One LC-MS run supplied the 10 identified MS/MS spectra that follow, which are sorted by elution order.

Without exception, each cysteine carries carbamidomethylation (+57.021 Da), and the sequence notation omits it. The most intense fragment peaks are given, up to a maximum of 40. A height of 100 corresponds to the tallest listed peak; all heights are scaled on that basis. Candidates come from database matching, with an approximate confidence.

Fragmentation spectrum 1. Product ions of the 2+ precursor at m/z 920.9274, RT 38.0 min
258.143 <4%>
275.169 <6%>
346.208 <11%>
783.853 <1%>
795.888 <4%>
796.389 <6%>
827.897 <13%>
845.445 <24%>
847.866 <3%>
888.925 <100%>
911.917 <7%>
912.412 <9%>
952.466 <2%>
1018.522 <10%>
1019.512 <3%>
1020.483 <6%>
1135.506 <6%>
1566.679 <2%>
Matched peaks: 258.143 -> y2-NH3+, 275.169 -> y2+, 346.208 -> y3+, 783.853 -> b15++, 827.897 -> y15++, 847.866 -> b16++, 888.925 -> parent-CH4SO++, 911.917 -> parent-H2O++, 912.412 -> parent-NH3++, 1020.483 -> b9+, 1135.506 -> b10+, 1566.679 -> b15+
Interpretation: ADEAYRKADDAM[Oxidation]AAAQK 90%
Modified residues: oxidation on M12; From protein: Major outer membrane lipoprotein (oprI, Q88KG8)

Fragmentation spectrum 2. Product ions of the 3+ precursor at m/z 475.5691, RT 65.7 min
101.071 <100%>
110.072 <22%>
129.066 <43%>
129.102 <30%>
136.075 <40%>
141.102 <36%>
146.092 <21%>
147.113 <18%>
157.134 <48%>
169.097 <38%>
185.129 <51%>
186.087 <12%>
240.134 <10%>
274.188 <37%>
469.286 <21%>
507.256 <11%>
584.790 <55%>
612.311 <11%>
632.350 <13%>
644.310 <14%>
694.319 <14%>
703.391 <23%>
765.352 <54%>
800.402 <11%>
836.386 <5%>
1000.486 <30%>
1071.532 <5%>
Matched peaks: 101.071 -> a2+, 110.072 -> Imm-H, 129.066 -> b2+, 129.102 -> y1-H2O+, 147.113 -> y1+, 240.134 -> internal PAA, 507.256 -> y4+, 584.790 -> y11++, 644.310 -> y5+, 800.402 -> y7+, 1000.486 -> y9+, 1071.532 -> y10+
Interpretation: AGQPAAEGVHWSSK 99%
Modified residues: none; From protein: Chaperone protein HtpG (htpG, Q88FB9)

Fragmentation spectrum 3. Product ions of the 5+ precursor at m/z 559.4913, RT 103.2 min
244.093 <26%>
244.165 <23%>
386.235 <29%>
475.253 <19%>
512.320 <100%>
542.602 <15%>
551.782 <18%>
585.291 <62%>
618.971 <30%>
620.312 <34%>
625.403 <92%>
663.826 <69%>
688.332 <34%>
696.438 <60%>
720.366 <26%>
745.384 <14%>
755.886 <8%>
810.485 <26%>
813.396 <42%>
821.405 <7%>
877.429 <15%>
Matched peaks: 244.093 -> internal NE, 512.320 -> b4+, 542.602 -> y16+++, 551.782 -> y11++, 585.291 -> y18+++, 618.971 -> y19+++, 620.312 -> y12++, 625.403 -> b5+, 663.826 -> y13++, 688.332 -> y6+, 696.438 -> b6+, 720.366 -> y14++, 755.886 -> y15++, 810.485 -> b7+, 813.396 -> y16++, 877.429 -> y18++
Interpretation: RLIEIANETGADAISHGATGKGNDQVR 99%
Modified residues: none; From protein: Argininosuccinate synthase (argG, P59604)

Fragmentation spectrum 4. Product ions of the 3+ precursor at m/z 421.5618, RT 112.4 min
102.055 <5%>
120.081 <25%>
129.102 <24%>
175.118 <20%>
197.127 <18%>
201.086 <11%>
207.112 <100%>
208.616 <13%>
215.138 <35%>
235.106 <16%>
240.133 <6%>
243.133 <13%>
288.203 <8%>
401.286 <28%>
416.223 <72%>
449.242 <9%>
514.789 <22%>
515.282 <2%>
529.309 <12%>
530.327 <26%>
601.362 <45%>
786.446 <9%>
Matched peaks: 102.055 -> Imm-E, 120.081 -> Imm-F, 175.118 -> y1+, 207.112 -> a2+, 208.616 -> y4++, 215.138 -> internal LE-CO, 235.106 -> b2+, 243.133 -> internal LE, 416.223 -> y4+, 449.242 -> y8-H2O++, 514.789 -> y9++, 529.309 -> y5+, 786.446 -> y7+
Interpretation: SFLEEKLPGSR 99%
Modified residues: none; From protein: BolA family protein (ttg2F, Q88P89)

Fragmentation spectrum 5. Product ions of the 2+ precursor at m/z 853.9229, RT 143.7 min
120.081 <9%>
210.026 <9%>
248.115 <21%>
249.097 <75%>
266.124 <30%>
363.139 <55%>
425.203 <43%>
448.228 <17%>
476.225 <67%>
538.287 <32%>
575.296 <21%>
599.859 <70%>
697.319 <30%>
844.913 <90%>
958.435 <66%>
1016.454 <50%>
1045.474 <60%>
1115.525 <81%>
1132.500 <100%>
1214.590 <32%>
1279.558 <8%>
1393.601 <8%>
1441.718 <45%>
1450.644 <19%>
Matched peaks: 120.081 -> Imm-F, 248.115 -> b2-H2O+, 249.097 -> b2-NH3+, 266.124 -> b2+, 363.139 -> b3-NH3+, 425.203 -> y3+, 476.225 -> b4-NH3+, 538.287 -> y4+, 575.296 -> b5-NH3+, 844.913 -> parent-H2O++, 1016.454 -> y8+, 1115.525 -> y9+, 1214.590 -> y10+, 1441.718 -> y12+
Interpretation: QHNLVVFSDEIYDK 90%
Modified residues: none; From protein: Glutamate-pyruvate aminotransferase AlaA (alaA, Q88LQ7)

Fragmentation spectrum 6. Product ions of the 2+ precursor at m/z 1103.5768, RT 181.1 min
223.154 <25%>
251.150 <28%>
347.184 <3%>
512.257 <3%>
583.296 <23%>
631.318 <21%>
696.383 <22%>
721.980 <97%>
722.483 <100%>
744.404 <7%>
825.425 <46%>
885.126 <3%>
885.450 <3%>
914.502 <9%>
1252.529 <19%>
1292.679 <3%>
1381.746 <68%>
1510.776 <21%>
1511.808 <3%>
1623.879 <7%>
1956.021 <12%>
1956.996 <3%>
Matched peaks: 223.154 -> a2+, 251.150 -> b2+, 347.184 -> b3-H2O+, 512.257 -> b4+, 583.296 -> b5+, 631.318 -> y7+, 696.383 -> b6+, 744.404 -> y8+, 825.425 -> b7+, 914.502 -> y10+, 1292.679 -> b12+, 1381.746 -> y15+, 1510.776 -> y16+, 1623.879 -> y17+, 1956.021 -> y20+
Interpretation: HINFAIEPGEAIGIIGQNGAGK 90%
Modified residues: none; From protein: Lipopolysaccharide ABC export system, ATP-binding protein (PP_1779, Q88LZ7)

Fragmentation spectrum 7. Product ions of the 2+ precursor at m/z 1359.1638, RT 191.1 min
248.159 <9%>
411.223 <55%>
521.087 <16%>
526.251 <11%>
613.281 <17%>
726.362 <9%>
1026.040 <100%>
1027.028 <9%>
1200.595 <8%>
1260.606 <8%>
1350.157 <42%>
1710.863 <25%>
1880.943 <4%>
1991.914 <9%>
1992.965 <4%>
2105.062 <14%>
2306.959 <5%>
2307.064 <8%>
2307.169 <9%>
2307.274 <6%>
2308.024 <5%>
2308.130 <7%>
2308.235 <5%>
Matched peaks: 248.159 -> y2+, 411.223 -> y3+, 526.251 -> y4+, 613.281 -> y5+, 726.362 -> y6+, 1026.040 -> y18++, 1200.595 -> y21++, 1260.606 -> b12+, 1350.157 -> parent-H2O++, 1710.863 -> y14+, 1880.943 -> y16+, 2105.062 -> b19+
Interpretation: STEFSDGLGLPRPQITYELSDYTK 90%
Modified residues: none; From protein: Dehydrogenase subunit (PP_1661, Q88MB3)

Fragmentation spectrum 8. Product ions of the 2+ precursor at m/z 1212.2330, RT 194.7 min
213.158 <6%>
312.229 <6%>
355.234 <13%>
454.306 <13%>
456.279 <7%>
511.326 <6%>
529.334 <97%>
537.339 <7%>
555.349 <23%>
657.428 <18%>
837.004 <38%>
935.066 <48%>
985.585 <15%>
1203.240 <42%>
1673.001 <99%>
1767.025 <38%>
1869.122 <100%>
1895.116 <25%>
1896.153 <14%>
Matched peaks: 213.158 -> b2+, 312.229 -> b3+, 454.306 -> b5+, 511.326 -> y5-H2O+, 529.334 -> y5+, 537.339 -> b6-H2O+, 555.349 -> b6+, 657.428 -> y6+, 837.004 -> y15++, 935.066 -> y17++, 985.585 -> b10+, 1203.240 -> parent-H2O++, 1673.001 -> y15+, 1767.025 -> b17+, 1869.122 -> y17+
Interpretation: LVVAATPVPHAEILELIKPTLAK 90%
Modified residues: none; From protein: NLPA lipoprotein (plpB, Q88CL5)

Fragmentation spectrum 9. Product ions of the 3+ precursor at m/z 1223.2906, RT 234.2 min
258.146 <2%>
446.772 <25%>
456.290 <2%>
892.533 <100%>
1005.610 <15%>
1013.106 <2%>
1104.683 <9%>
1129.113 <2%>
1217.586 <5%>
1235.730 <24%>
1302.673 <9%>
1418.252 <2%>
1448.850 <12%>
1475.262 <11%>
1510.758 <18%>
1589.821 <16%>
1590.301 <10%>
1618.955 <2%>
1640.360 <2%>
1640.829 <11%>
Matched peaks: 258.146 -> b3+, 446.772 -> y8++, 456.290 -> y4+, 892.533 -> y8+, 1005.610 -> y9+, 1104.683 -> y10+, 1129.113 -> y20++, 1235.730 -> y11+, 1448.850 -> y13+, 1475.262 -> y26++, 1510.758 -> y27++, 1589.821 -> y29++, 1618.955 -> y15+, 1640.360 -> y30++
Interpretation: LSGMTGTADTEAFEFQSIYGLNVMVIPPNKPLAR 90%
Modified residues: none; From protein: Protein translocase subunit SecA (secA, Q88N69)

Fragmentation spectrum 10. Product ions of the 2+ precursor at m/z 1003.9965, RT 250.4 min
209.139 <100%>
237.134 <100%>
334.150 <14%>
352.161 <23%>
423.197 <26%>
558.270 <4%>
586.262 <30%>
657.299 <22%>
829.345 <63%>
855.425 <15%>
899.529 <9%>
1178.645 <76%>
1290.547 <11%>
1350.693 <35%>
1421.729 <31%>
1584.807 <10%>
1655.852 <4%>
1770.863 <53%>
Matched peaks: 209.139 -> a2+, 237.134 -> b2+, 334.150 -> b3-H2O+, 352.161 -> b3+, 423.197 -> b4+, 586.262 -> b5+, 657.299 -> b6+, 829.345 -> b8+, 855.425 -> y7+, 1178.645 -> y10+, 1350.693 -> y12+, 1421.729 -> y13+, 1770.863 -> y16+
Interpretation: HVDAYAGDPILSLMETFK 90%
Modified residues: none; From protein: Aminotransferase (amaC, Q88GX7)

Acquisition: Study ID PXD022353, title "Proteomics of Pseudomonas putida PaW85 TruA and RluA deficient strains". The origin of the sample is Pseudomonas putida KT2440. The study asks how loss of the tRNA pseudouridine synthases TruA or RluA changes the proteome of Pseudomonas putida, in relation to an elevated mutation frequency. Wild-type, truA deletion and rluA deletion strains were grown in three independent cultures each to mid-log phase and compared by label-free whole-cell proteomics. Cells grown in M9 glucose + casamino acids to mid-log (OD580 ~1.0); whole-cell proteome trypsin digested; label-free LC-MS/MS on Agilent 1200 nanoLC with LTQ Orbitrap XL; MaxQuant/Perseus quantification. Sample conditions: strain: PaW85 (KT2440 isogenic); material: whole cells; genotype: rluA deletion; medium: M9 glucose + casamino acids; time: mid-log phase. Digestion of the proteins employed trypsin. Measured on LTQ Orbitrap XL.